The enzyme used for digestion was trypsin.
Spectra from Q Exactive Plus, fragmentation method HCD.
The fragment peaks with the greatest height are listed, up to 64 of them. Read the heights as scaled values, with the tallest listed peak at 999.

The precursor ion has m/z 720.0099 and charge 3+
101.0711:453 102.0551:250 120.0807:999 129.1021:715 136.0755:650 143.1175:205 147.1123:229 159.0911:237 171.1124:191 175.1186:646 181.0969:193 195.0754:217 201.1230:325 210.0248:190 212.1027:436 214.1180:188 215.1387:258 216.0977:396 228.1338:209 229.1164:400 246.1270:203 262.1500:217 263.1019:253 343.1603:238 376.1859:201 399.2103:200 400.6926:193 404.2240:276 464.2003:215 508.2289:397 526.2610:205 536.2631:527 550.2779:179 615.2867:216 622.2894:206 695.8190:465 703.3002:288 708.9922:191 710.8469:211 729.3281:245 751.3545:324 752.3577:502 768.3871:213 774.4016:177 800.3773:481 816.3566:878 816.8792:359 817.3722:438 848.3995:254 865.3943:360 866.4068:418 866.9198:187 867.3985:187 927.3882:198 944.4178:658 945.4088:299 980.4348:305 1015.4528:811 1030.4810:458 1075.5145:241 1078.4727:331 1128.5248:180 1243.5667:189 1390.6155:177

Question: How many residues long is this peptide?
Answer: The peptide has 19 residues.

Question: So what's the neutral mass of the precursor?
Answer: Mass (neutral) 2157.008 Da, computed as (m/z − 1.00728) × 3.

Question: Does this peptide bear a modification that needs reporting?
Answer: No modification to report.

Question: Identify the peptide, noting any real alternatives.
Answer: NPTNVELFDIAQSNSEHSR
Match confidence: 0.99
Competing matches: -

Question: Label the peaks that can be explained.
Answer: 120.0807 imm(F); 816.3566 y(7)+; 1015.4528 y(9)+; 944.4178 y(8)+; 175.1186 y(1)+; 752.3577 y(13)++; 695.8190 y(12)++; 1030.4810 b(9)+; 101.0711 imm(Q); 212.1027 b(2)+; 866.4068 y(15)++; 229.1164 internal VE; 508.2289 y(9)++; 216.0977 internal TN; 816.8792 y(14)++; 201.1230 internal VE-CO; 751.3545 b(7)-NH3+; 263.1019 internal FD; 102.0551 imm(E); 729.3281 y(6)+; 343.1603 internal NVE; 195.0754 b(2)-NH3+; 262.1500 y(2)+; 615.2867 y(5)+; 464.2003 y(8)-NH3++; 768.3871 b(7)+; 622.2894 y(11)++; 526.2610 b(5)+; 376.1859 internal LFD; 399.2103 y(3)+; 927.3882 y(8)-NH3+; 1243.5667 y(11)+; 214.1180 internal NV; 1128.5248 y(10)+; 1390.6155 y(12)+

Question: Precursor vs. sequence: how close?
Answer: The theoretical m/z is 720.0102, which gives an error of -0.4 ppm.

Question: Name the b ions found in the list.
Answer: b2, b5, b7 and b9.

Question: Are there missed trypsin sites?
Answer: Missed cleavages: none.